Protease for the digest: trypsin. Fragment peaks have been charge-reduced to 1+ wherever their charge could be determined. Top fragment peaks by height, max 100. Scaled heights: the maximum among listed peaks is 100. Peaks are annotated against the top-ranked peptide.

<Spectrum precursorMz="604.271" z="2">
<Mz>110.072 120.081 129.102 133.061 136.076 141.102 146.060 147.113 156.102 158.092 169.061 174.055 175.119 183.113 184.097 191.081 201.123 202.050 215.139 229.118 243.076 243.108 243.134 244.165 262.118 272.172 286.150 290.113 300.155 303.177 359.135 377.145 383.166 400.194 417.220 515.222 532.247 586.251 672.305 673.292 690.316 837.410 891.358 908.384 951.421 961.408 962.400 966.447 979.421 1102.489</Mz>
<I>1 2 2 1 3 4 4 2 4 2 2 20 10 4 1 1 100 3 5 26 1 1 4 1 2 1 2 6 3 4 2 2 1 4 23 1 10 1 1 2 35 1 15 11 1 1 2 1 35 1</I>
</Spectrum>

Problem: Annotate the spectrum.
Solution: y1 = 175.119, y2 = 303.177, y3 = 417.220, y4 = 532.247, y6 = 690.316, y7 = 908.384, y8 = 979.421, b2 = 229.118, b3 = 300.155, y1-NH3 = 158.092, y2-NH3 = 286.150, y3-NH3 = 400.194, y4-NH3 = 515.222, y6-H2O = 672.305, y6-NH3 = 673.292, y7-NH3 = 891.358, y8-H2O = 961.408, y8-NH3 = 962.400, a2 = 201.123, int. NQ = 243.108, int. AW(+31.99)-CO = 262.118, int. AW(+31.99) = 290.113, int. AW(+31.99)S-H2O = 359.135, int. AW(+31.99)S = 377.145

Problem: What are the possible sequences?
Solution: DIAW(+31.99)SADNQR
ID confidence: 90%

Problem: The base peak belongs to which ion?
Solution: The peak at m/z 201.123 belongs to a2, i.e. the first 2 residues (DI), charge 1+, minus CO.

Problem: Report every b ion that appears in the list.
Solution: b2 and b3.